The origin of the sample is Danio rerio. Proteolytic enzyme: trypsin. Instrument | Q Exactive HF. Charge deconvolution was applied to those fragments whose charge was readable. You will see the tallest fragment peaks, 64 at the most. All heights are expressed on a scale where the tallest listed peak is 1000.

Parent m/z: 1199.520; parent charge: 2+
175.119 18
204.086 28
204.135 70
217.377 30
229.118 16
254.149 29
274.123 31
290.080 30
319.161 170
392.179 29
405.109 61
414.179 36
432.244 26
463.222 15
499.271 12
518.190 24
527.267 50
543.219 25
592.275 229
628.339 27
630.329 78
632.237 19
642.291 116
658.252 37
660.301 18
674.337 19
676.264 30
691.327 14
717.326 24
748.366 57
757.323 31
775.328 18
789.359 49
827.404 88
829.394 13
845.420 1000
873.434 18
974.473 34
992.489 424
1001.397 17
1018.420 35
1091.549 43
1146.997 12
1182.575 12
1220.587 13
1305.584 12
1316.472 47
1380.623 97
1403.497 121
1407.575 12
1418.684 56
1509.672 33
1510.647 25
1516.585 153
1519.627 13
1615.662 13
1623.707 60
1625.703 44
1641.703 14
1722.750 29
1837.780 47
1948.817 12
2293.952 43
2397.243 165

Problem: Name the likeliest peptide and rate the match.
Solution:
  GTIC(cam)EDVNEC(cam)EVFPGVC(cam)IN(deam)GK: 99%

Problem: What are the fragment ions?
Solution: 845.420: y8 | 992.489: y9 | 592.275: y5 | 319.161: y3 | 642.291: PGVC(cam)IN(deam) internal | 1380.623: y12 | 204.135: y2 | 405.109: C(cam)ED internal | 1623.707: y14 | 748.366: y7 | 527.267: PGVC(cam)I internal | 1837.780: y16 | 1091.549: y10 | 658.252: b6-H2O | 414.179: b4-H2O | 1018.420: b9 | 1509.672: y13 | 274.123: IC(cam) internal | 757.323: b7-H2O | 290.080: C(cam)E internal | 676.264: b6 | 254.149: b3-H2O | 1722.750: y15 | 432.244: y4 | 543.219: b5-H2O | 518.190: IC(cam)ED internal | 775.328: b7 | 1001.397: b9-NH3 | 229.118: EV internal | 1220.587: y11 | 1948.817: b17-H2O

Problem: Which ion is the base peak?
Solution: That's y8 at m/z 845.420, in other words the last 8 residues (PGVCINGK), charge 1+.

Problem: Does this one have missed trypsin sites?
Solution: It has none.

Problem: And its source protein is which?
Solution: Fibrillin-1 (fbn1, A0AC58HW06), residues 946 to 966.

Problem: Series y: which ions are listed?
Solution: y2, y3, y4, y5, y7, y8, y9, y10, y11, y12, y13, y14, y15 and y16.